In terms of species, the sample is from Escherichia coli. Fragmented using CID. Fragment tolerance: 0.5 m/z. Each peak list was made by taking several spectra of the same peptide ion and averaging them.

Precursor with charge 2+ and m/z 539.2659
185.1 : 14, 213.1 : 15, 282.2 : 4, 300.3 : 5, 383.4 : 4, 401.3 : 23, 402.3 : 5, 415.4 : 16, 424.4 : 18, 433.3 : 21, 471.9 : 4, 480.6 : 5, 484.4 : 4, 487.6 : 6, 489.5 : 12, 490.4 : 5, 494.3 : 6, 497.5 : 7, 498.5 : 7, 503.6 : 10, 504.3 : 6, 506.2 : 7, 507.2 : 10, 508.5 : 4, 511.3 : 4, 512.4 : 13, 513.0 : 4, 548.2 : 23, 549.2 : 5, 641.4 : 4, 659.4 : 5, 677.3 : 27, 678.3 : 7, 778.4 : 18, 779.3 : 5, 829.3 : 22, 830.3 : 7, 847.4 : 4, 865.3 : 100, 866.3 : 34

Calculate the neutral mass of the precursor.
1076.517 Da [(m/z − 1.00728) × 2].

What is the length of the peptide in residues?
Peptide length = 9 residues.

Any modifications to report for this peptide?
Yes, it has oxidation on M6.

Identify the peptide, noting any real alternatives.
- VLSTEM[Oxidation]PER: secure

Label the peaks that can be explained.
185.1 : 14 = a2, 213.1 : 15 = b2, 282.2 : 4 = b3-H2O, 300.3 : 5 = b3, 383.4 : 4 = ?, 401.3 : 23 = y3 or b4, 402.3 : 5 = ?, 415.4 : 16 = ?, 424.4 : 18 = y7-H2O++, 433.3 : 21 = y7++, 471.9 : 4 = ?, 480.6 : 5 = ?, 484.4 : 4 = ?, 487.6 : 6 = ?, 489.5 : 12 = ?, 490.4 : 5 = ?, 494.3 : 6 = ?, 497.5 : 7 = ?, 498.5 : 7 = ?, 503.6 : 10 = ?, 504.3 : 6 = ?, 506.2 : 7 = ?, 507.2 : 10 = ?, 508.5 : 4 = ?, 511.3 : 4 = ?, 512.4 : 13 = b5-H2O, 513.0 : 4 = ?, 548.2 : 23 = y4, 549.2 : 5 = y4 13C, 641.4 : 4 = ?, 659.4 : 5 = ?, 677.3 : 27 = y5 or b6, 678.3 : 7 = ?, 778.4 : 18 = y6, 779.3 : 5 = y6 13C, 829.3 : 22 = ?, 830.3 : 7 = ?, 847.4 : 4 = y7-H2O, 865.3 : 100 = y7, 866.3 : 34 = y7 13C

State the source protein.
Aromatic-amino-acid aminotransferase (tyrB, P04693), residues 329 to 337.

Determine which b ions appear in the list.
b2 and b3.